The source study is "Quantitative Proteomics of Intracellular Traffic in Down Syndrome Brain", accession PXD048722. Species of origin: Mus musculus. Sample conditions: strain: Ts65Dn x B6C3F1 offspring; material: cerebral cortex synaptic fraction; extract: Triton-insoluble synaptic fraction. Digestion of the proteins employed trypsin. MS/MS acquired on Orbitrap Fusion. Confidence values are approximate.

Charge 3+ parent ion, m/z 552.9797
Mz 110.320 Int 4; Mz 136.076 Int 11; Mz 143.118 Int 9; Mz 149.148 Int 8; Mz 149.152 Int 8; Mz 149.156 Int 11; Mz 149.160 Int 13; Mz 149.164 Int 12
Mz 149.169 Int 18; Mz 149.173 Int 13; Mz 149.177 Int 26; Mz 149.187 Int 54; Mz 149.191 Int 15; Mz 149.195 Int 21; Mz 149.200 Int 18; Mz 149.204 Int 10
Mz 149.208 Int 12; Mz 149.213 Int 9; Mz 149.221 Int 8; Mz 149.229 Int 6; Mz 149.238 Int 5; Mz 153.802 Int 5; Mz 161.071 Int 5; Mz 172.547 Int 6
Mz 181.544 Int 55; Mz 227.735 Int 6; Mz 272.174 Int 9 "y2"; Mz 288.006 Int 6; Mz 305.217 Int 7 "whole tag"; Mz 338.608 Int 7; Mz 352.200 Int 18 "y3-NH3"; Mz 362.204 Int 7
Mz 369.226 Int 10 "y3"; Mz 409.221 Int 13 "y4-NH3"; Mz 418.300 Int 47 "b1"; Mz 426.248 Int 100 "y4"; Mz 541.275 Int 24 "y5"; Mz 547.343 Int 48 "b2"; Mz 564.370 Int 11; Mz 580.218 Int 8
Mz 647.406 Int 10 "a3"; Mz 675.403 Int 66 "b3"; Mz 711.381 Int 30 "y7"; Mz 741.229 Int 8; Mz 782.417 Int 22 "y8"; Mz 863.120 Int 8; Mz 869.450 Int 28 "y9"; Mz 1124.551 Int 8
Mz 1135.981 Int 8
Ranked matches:
  [TMTpro]-LEQLSAGLDGPPR (confidence 99%)
Modified residues: a TMTpro tag on the N-terminus
Monoisotopic mass: 1655.9167 Da
Error: +0.3 ppm
Share of listed intensity explained: 50%
Backbone bonds with an ion: 10 of 12
From protein: Adenylyl cyclase-associated protein 2 (Cap2, Q9CYT6)
Residues whose order the peaks leave open: G7-L8, P12-R13